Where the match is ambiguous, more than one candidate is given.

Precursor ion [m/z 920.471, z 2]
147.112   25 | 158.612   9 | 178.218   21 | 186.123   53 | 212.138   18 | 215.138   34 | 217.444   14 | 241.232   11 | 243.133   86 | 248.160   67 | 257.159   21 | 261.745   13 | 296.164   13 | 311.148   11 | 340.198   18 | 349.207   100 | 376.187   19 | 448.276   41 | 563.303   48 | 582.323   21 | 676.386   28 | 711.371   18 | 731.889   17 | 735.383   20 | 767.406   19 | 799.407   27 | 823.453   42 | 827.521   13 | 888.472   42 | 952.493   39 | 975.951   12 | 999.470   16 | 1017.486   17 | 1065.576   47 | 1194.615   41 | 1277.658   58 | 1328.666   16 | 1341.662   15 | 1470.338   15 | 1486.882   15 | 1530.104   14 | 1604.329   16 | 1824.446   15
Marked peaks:
y1 147.112
y2 248.160
y3 349.207
y4 448.276
y5 563.303
y6 676.386
y7 823.453
y8 952.493
y9 1065.576
y10 1194.615
y11 1341.662
y12^2 735.383
y14^2 799.407
b2 243.133
b9 1017.486
y11-64 1277.658
y14-64^2 767.406
b3-18 296.164
b6-64 582.323
b9-18 999.470
b12-64 1328.666
a2 215.138
prec-64^2 888.472
int(GK) 186.123
int(AGK) 257.159
int(FLD) 376.187
Suggested sequence: IEAGKM(ox)ELEFLDVTTK [99%]
Monoisotopic mass: 1838.9336 Da
Share of listed intensity explained: 79%
Cleavages seen: 13 of 15

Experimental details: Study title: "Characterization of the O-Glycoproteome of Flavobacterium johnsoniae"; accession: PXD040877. This one is from Flavobacterium johnsoniae UW101. Sample conditions: strain: UW101; extract: SDS-PAGE gel bands, trypsin digest. The peptides result from digestion with trypsin. Measured on Orbitrap Fusion Lumos.